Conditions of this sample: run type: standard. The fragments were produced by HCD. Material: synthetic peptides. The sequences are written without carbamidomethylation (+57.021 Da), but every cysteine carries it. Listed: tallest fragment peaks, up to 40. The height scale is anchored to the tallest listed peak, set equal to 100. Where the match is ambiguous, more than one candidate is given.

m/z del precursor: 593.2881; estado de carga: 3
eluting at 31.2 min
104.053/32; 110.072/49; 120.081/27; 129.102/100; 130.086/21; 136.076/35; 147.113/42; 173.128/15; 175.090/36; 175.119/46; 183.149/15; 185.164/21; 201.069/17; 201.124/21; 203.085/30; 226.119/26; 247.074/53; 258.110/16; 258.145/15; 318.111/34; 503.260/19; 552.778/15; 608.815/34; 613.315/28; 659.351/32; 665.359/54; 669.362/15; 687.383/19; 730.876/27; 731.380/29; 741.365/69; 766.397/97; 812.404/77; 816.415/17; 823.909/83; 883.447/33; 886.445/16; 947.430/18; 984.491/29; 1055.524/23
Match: MDAMLLRQCPTQGTR, probability 99%
Molecular formula: C71H124N24O23S3 | Calculated mass: 1776.8433 Da | Share of listed intensity explained: 39% | Bonds covered: 8 of 14 | Observed mass: 1776.842 Da | Order not fixed by the main ion series: L6-R7, Q8-C9, P10-T14
Assignments: 175.119 = y1+; 659.351 = y6+; 947.430 = y8+; 608.815 = y10++; 665.359 = y11++; 730.876 = y12++; 766.397 = y13++; 823.909 = y14++; 247.074 = b2+; 318.111 = b3+; 104.053 = imm M; 731.380 = y12++ 13C